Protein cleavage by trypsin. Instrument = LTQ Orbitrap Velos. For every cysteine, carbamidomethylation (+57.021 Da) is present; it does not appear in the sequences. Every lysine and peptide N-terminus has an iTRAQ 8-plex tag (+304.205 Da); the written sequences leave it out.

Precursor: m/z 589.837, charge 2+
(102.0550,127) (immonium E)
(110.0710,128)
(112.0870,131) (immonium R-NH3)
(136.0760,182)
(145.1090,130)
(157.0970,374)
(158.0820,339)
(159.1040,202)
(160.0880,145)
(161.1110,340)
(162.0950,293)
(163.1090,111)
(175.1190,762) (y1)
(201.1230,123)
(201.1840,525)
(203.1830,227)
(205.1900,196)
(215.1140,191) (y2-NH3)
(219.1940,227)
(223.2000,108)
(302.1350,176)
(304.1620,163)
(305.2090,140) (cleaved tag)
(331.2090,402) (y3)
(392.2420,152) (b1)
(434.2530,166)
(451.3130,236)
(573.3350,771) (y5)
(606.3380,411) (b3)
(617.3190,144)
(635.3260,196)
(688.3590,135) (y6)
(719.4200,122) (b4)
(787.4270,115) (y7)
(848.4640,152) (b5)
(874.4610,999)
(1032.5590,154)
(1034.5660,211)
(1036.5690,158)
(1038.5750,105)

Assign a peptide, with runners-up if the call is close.
  SVDIEVGR (99%)

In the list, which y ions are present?
y1, y3, y5, y6 and y7.

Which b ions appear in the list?
b1, b3, b4 and b5.